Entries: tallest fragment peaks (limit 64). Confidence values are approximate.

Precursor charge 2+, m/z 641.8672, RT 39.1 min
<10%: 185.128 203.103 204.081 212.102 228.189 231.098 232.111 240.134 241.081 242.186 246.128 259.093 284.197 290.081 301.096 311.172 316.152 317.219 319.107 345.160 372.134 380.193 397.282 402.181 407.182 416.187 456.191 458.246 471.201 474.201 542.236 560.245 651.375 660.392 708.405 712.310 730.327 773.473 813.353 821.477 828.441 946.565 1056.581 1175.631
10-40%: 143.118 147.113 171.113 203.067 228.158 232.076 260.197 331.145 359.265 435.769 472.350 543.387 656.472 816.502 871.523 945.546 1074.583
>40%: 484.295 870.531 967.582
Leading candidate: SDLPPLTLEGIK
How sure: 0.99
Not ruled out: -
Mods: none
Calculated monoisotopic mass: 1281.7180 Da
Source protein: Acyl carrier protein (NDUFAB1, A0A9L0T3S8)
Position in protein: 138-149
Organism: Equus caballus
Measured neutral mass: 1281.720 Da
Order not fixed by the main ion series: S1-D2, T7-E9
Peak identities:
int GI-CO: 143.118
y1: 147.113
int GI: 171.113
b2: 203.067
y2-H2O: 242.186
y2: 260.197
b3: 316.152
y3: 317.219
y8^2: 435.769
y9^2: 484.295
int PPLTLE: 651.375
y6: 660.392
y7: 773.473
y8: 870.531
y9: 967.582

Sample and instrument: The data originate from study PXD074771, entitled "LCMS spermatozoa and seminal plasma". The sample comes from Equus caballus. The sample: material: spermatozoa (semen pellet). Proteolysis: trypsin. Which instrument and fragmentation? Q Exactive HF and HCD.